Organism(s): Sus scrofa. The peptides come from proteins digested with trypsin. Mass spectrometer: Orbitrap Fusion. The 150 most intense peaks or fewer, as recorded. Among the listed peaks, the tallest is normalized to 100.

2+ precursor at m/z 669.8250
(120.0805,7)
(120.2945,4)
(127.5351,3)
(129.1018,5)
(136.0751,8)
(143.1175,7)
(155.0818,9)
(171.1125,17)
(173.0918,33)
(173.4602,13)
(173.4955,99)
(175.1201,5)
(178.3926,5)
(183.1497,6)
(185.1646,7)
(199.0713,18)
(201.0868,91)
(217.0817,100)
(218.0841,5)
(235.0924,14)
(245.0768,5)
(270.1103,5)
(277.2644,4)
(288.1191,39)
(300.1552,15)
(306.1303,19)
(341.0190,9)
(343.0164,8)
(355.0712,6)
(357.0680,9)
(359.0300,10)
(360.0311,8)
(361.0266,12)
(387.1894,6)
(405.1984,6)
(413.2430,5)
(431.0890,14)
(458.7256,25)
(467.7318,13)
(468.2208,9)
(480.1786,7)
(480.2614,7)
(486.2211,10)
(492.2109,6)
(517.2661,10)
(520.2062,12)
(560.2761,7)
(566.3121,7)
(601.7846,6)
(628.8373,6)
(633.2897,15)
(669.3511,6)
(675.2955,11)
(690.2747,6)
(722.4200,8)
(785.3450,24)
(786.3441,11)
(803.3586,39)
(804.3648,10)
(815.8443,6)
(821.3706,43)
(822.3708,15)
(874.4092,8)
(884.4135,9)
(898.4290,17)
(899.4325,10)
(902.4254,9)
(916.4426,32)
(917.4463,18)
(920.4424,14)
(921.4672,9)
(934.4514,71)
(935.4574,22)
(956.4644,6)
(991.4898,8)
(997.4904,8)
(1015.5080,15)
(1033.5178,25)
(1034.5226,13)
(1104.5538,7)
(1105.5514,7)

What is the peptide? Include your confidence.
IGADEFSTLVAES, probability 99%

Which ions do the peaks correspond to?
- y(2)-H2O, 217.0817
- internal AE, 201.0868
- b(9), 934.4514
- b(8), 821.3706
- b(8)-H2O, 803.3586
- y(3)-H2O, 288.1191
- internal AE-CO, 173.0918
- b(9)-H2O, 916.4426
- b(10), 1033.5178
- b(9) isotope, 935.4574
- y(3), 306.1303
- b(9)-H2O isotope, 917.4463
- b(2), 171.1125
- b(10)-H2O, 1015.5080
- b(6), 633.2897
- internal VAE, 300.1552
- b(8) isotope, 822.3708
- y(2), 235.0924
- b(10) isotope, 1034.5226
- b(5), 486.2211
- b(8)-H2O isotope, 804.3648
- b(11) isotope, 1105.5514
- imm F, 120.0805
- a(2), 143.1175
- b(11), 1104.5538
- y(4), 405.1984
- y(4)-H2O, 387.1894
- internal DE, 245.0768
- y(2)-H2O isotope, 218.0841
- internal LVAE, 413.2430

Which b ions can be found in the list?
b2, b5, b6, b8, b9, b10 and b11.